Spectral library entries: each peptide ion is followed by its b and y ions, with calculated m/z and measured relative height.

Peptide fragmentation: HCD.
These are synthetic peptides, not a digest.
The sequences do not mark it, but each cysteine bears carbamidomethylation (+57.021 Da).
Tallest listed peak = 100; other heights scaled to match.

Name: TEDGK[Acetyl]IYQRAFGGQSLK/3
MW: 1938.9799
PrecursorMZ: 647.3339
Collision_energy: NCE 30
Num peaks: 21
147.113 6 y1
231.098 19 b2
260.197 3 y2
346.124 4 b3
347.229 3 y3
482.272 4 y9^2
532.309 1 y5
546.301 4 y10^2
567.283 1 b9^2
573.251 2 b5
589.330 5 y6
627.833 26 y11^2
684.375 26 y12^2
736.399 3 y7
769.428 6 y13^2
797.939 37 y14^2
807.436 2 y8
855.452 100 y15^2
919.973 11 y16^2
1091.596 1 y10
1254.659 2 y11

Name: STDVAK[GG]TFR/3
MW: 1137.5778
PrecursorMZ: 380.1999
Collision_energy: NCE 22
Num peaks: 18
175.119 13 y1
189.087 51 b2
212.121 2 y3^2
304.114 21 b3
322.187 26 y2
333.190 26 y4^2
358.682 2 b6^2
368.709 72 y5^2
403.182 11 b4
418.243 28 y6^2
423.235 100 y3
474.219 6 b5
475.756 47 y7^2
526.280 15 y8^2
665.373 36 y4
716.357 2 b6
736.410 79 y5
835.478 4 y6

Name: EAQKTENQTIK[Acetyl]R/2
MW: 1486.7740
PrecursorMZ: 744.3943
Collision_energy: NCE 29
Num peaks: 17
175.119 16 y1
201.087 2 b2
329.146 12 b3
345.224 14 y2
457.241 7 b4
458.309 9 y3
558.288 10 b5
559.356 16 y4
580.325 39 y9^2
644.354 20 y10^2
679.873 16 y11^2
801.458 27 y6
930.500 41 y7
1031.548 100 y8
1143.564 5 b10
1159.643 29 y9
1287.702 2 y10

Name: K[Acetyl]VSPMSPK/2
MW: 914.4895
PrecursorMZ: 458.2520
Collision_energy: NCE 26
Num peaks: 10
147.113 8 y1
244.166 15 y2
270.181 25 b2
331.198 8 y3
357.213 14 b3
462.238 1 y4
559.291 19 y5
646.323 100 y6
672.339 3 b6
745.391 13 y7

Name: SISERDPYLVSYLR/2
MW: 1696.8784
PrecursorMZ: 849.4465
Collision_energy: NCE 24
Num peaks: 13
175.119 14 y1
201.123 4 b2
538.298 6 y4
573.299 8 b5
641.351 29 y10^2
688.326 97 b6
1010.567 100 y8
1061.526 4 b9
1125.594 9 y9
1160.595 9 b10
1247.627 4 b11
1410.690 4 b12
1523.774 8 b13

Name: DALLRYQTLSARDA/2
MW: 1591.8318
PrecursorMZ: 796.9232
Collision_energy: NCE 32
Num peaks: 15
187.071 8 b2
300.155 15 b3
519.252 4 y5
569.341 8 b5
632.336 8 y6
694.886 19 b12^2
703.891 31 y12^2
733.384 4 y7
739.410 100 y13^2
752.399 38 b13^2
860.462 8 b7
861.442 8 y8
1024.506 15 y9
1074.594 8 b9
1161.626 4 b10

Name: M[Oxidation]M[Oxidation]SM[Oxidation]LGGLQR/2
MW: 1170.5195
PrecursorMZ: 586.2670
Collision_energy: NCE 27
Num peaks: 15
175.119 26 y1
295.078 45 b2
303.178 22 y2
382.110 8 b3
416.262 11 y3
439.232 9 y8^2
473.283 25 y4
512.749 13 y9^2
529.146 10 b4
530.305 86 y5
642.230 10 b5
643.389 45 y6
790.424 26 y7
877.456 100 y8
1024.491 8 y9

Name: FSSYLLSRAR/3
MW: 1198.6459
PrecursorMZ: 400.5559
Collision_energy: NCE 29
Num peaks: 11
175.119 9 y1
235.108 4 b2
246.156 2 y2
301.690 4 y5^2
358.232 12 y6^2
439.764 15 y7^2
483.280 66 y8^2
489.289 4 y4
526.796 100 y9^2
602.373 5 y5
715.457 2 y6

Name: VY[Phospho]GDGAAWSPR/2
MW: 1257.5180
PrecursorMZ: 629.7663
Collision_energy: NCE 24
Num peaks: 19
175.119 4 y1
272.172 27 y2
343.105 81 b2
359.204 63 y3
400.127 14 b3
515.154 21 b4
545.283 35 y4
572.175 5 b5
580.232 7 y10^2
616.320 46 y5
643.212 15 b6
687.357 11 y6
714.249 14 b7
744.379 31 y7
859.406 15 y8
900.329 18 b8
916.427 100 y9
987.361 6 b9
1159.457 32 y10

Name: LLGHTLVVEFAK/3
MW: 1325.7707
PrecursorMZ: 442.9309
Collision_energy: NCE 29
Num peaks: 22
147.113 26 y1
218.150 28 y2
227.175 14 b2
261.655 4 b5^2
297.168 7 y5^2
318.197 5 b6^2
346.703 1 y6^2
365.218 44 y3
367.732 3 b7^2
421.256 6 b4
494.261 53 y4
522.303 66 b5
550.809 65 y10^2
593.329 96 y5
607.351 100 y11^2
635.388 36 b6
692.398 52 y6
734.456 24 b7
805.482 34 y7
833.524 3 b8
906.529 45 y8
962.567 3 b9

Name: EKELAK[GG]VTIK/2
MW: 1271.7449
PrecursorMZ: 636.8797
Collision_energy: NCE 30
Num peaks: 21
147.113 30 y1
258.145 14 b2
260.197 15 y2
361.245 27 y3
387.187 33 b3
387.248 2 y6^2
460.313 27 y4
500.271 9 b4
507.285 3 b8^2
508.311 2 y8^2
563.827 4 b9^2
571.309 4 b5
572.358 36 y9^2
702.451 42 y5
773.488 84 y6
813.446 6 b6
886.572 78 y7
912.515 8 b7
1013.563 6 b8
1015.615 100 y8
1126.647 7 b9